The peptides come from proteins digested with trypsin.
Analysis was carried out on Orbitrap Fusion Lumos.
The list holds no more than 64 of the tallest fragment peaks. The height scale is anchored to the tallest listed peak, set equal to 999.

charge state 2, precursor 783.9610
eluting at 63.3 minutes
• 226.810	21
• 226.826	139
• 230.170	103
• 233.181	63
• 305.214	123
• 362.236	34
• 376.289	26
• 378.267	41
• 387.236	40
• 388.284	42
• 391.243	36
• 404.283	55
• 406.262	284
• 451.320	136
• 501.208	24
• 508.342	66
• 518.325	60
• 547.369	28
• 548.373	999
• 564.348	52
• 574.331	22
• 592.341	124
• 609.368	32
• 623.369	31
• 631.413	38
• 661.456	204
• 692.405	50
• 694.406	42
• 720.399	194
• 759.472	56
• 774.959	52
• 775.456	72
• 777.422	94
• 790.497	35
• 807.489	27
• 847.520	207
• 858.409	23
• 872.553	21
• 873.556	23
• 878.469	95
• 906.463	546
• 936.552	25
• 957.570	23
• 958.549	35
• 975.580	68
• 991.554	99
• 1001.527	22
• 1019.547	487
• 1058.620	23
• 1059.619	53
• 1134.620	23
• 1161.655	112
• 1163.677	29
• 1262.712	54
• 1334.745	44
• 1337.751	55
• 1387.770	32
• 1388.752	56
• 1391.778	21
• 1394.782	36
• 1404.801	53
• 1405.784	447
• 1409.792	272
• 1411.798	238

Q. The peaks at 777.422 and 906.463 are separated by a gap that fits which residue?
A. The observed gap, 129.041, agrees with the residue mass of glutamate (E), 129.043.

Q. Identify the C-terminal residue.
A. Lysine, written K.

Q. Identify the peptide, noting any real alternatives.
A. [TMTpro]-TWQGELPK[TMTpro] (very strong, 99%)

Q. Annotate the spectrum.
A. 305.214 (tag ion); 378.267 (a1); 387.236 (y4-NH3++); 406.262 (b1); 451.320 (y1); 501.208 (int(WQGE)); 548.373 (y2); 564.348 (a2); 574.331 (b2-H2O); 592.341 (b2); 661.456 (y3); 692.405 (a3); 720.399 (b3); 774.959 (precursor-H2O++); 775.456 (precursor-H2O++ M+1); 777.422 (b4); 790.497 (y4); 847.520 (y5); 878.469 (a5); 906.463 (b5); 957.570 (y6-H2O); 958.549 (y6-NH3); 975.580 (y6); 991.554 (a6); 1019.547 (b6); 1161.655 (y7)
Likely interfering peptide: [TMTpro]-VNIQIADGK[TMTpro], 2+, precursor 783.48. Ions: 508.342 (y2); 518.325 (b2); 623.369 (y3); 631.413 (b3); 694.406 (y4); 759.472 (b4); 807.489 (y5); 872.553 (b5); 1058.620 (b7)